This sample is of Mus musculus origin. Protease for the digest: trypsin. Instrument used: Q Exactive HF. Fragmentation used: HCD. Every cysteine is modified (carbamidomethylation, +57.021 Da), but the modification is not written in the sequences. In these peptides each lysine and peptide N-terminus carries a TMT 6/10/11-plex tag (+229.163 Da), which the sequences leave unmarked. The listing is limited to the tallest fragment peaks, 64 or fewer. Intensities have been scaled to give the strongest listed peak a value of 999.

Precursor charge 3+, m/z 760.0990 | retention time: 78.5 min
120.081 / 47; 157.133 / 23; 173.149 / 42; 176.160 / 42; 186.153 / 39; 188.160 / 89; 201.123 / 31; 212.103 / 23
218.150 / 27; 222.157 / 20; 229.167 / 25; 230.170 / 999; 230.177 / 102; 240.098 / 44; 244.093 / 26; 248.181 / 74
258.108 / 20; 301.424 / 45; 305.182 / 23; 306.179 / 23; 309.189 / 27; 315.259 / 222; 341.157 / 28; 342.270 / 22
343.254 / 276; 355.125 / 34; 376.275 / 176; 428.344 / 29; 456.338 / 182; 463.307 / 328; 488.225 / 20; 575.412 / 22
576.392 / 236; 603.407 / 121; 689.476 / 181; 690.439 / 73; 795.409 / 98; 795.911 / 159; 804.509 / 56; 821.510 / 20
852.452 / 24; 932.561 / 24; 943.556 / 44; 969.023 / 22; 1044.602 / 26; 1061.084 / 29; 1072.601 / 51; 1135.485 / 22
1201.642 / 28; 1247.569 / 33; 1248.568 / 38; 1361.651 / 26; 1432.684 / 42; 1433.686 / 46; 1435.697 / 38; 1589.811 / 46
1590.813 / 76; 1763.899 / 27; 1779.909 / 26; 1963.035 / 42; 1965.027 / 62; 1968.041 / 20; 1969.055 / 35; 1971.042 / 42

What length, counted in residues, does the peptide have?
15 residues.

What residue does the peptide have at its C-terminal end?
Lysine (K)

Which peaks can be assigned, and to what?
y1+ at 376.275 | y2+ at 463.307 | y3+ at 576.392 | y4+ at 689.476 | y5+ at 804.509 | y6+ at 932.561 | b1+ at 343.254 | b2+ at 456.338 | b3+ at 603.407 | b4+ at 690.439 | b11+ at 1589.811 | b11++ at 795.409 | b6-NH3+ at 943.556 | b7-NH3+ at 1072.601 | b8-NH3+ at 1201.642 | a1+ at 315.259 | a2+ at 428.344 | a3+ at 575.412 | internal LS at 201.123 | internal EQ-H2O at 240.098 | internal QD at 244.093 | internal EQ at 258.108 | F immonium at 120.081 | whole tag at 230.170 | b11++ isotope at 795.911 | b11+ isotope at 1590.813

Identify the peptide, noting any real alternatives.
ILFSNREEQQDILSK
Probability: 0.99

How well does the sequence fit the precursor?
Theoretical m/z = 760.0984, thus error = +0.8 ppm.

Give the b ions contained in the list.
b1, b2, b3, b4 and b11.